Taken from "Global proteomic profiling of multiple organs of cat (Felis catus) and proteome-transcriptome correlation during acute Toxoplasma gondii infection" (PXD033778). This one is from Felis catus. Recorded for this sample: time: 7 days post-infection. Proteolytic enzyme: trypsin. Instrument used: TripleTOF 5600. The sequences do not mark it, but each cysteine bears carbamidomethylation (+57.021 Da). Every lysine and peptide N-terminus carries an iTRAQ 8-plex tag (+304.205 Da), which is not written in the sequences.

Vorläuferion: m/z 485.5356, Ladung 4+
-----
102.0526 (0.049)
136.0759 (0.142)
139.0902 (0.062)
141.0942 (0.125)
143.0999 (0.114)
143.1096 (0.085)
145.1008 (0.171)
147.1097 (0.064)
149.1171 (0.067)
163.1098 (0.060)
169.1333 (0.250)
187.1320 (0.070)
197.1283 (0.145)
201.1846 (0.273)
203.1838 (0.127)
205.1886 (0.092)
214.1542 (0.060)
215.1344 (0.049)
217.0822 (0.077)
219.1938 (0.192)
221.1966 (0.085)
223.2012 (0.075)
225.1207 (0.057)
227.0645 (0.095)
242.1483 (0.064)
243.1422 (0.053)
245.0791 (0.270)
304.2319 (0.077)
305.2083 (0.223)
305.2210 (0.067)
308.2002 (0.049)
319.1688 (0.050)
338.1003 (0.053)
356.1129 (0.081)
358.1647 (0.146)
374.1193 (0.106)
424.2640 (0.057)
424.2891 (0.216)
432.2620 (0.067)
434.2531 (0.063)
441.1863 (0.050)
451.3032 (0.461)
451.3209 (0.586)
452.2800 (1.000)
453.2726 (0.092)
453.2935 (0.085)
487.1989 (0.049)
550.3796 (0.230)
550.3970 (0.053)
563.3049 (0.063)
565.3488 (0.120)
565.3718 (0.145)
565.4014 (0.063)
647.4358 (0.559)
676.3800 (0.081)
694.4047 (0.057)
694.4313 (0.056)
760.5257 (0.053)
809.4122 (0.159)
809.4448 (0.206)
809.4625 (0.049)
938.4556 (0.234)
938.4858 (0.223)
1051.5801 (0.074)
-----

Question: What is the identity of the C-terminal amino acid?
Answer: It is lysine (K).

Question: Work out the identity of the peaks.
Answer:
| m/z | ion |
|---|---|
| 451.3209 | y1+ +K |
| 550.3796 | y2+ +V |
| 647.4358 | y3+ +P |
| 760.5257 | y4+ +I |
| 452.2800 | b1+ +F |
| 565.3718 | b2+ +I |
| 694.4047 | b3+ +E |
| 809.4448 | b4+ +D |
| 938.4858 | b5+ +E |
| 1051.5801 | b6+ +L |
| 424.2891 | a1+ |
| 356.1129 | EDE-H2O internal |
| 358.1647 | IED internal |
| 374.1193 | EDE internal |

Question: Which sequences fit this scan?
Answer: FIEDELQIPVK
P(correct): 99%